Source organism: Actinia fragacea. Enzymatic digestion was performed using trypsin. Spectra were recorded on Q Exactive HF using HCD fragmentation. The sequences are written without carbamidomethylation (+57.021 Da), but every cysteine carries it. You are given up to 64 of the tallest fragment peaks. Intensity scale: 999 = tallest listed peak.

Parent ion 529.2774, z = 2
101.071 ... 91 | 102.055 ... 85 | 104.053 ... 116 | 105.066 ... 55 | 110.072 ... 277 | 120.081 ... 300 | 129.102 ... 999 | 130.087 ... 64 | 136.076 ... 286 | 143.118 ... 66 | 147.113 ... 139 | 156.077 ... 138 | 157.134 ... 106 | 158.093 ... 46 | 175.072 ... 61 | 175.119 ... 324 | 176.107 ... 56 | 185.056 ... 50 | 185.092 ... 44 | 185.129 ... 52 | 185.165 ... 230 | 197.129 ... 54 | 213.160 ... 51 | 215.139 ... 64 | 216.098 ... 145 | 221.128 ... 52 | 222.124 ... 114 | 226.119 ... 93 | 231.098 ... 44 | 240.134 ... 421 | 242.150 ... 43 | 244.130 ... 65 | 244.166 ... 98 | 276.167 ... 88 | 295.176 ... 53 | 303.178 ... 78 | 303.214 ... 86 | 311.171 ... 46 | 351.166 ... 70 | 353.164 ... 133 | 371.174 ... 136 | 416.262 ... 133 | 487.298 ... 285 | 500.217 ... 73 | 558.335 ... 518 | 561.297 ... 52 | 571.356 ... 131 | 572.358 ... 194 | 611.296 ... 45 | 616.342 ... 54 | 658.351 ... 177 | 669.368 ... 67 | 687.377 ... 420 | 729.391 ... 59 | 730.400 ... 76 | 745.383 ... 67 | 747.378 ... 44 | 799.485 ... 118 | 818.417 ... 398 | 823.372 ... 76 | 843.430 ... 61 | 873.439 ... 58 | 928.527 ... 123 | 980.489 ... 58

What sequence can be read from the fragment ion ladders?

The precursor at m/z 529.2774 with charge 2+ has a neutral mass of 1056.540 Da.

y series (read from the C-terminus; start 19.018, water plus a proton):
y1 175.119: +156.101 = R
y2 303.178: +128.059 = Q
y3 416.262: +113.084 = L/I
y4 487.298: +71.036 = A
y5 558.335: +71.037 = A
y6 687.377: +129.042 = E
y7 818.417: +131.040 = M
Last y ion to whole peptide (MH+): 239.13 = a stretch that the mass alone does not identify

b ladder as read from the N-terminus, with a proton (1.007) as the base:
b? 240.134: +239.127 = a stretch that the mass alone does not identify
b? 371.174: +131.040 = M
b? 500.217: +129.043 = E

So far the sequence reads <gap 239.127>MEAALQR, with masses in place of the unread parts. Read L as L or I.

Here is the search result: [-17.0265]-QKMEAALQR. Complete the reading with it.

239.127 = [-17.0265]-QK (calculated 239.127)
Whole peptide: calculated 1056.539 Da, measured 1056.540.

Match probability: 0.99
Annotated peaks:
y1+	175.119
y2+	303.178
y3+	416.262
y4+	487.298
y5+	558.335
y6+	687.377
y7+	818.417
b2+	240.134
b3+	371.174
b4+	500.217
y1-NH3+	158.093
y6-H2O+	669.368
b2-H2O+	222.124
b3-H2O+	353.164
imm. Q	101.071
imm. E	102.055
imm. M	104.053